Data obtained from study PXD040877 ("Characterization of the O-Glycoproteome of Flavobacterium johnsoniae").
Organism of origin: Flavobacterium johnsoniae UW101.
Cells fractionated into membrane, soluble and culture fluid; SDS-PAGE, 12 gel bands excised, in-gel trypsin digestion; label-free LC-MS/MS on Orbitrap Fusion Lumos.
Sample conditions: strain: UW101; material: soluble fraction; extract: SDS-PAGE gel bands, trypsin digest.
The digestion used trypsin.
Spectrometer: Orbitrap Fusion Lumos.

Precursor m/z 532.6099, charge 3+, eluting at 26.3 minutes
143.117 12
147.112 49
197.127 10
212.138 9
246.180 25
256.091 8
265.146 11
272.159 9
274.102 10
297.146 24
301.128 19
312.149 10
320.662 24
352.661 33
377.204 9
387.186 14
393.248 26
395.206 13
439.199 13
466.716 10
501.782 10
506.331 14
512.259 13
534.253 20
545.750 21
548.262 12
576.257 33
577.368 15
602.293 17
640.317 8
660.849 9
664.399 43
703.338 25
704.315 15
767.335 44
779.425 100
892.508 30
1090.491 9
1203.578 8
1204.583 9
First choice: M(+15.99)KYHQIN(+0.98)SALFVK
Conf.: secure
Modifications: oxidation on M1 and deamidation on N7; Elemental formula: C73H114N18O20S; Calculated mass: 1594.8177 Da; Mass error: -6.2 ppm; Matched intensity: 76%; Backbone bonds with an ion: 11 of 12; Order not fixed by the main ion series: M1-K2
Fragment ions: 147.112 -> y1, 246.180 -> y2, 393.248 -> y3, 197.127 -> y3²⁺, 506.331 -> y4, 577.368 -> y5, 664.399 -> y6, 779.425 -> y7, 892.508 -> y8, 660.849 -> y11²⁺, 439.199 -> b3, 576.257 -> b4, 704.315 -> b5, 352.661 -> b5²⁺, 466.716 -> b7²⁺, 1090.491 -> b9, 545.750 -> b9²⁺, 1203.578 -> b10, 602.293 -> b10²⁺, 501.782 -> y9-H2O²⁺, 212.138 -> b2-CH4SO, 512.259 -> b4-CH4SO, 640.317 -> b5-CH4SO, 548.262 -> a4, 256.091 -> int(N(+0.98)SA-H2O), 272.159 -> int(SAL), 274.102 -> int(N(+0.98)SA), 301.128 -> int(YH), 387.186 -> int(IN(+0.98)SA), 1204.583 -> b10 13C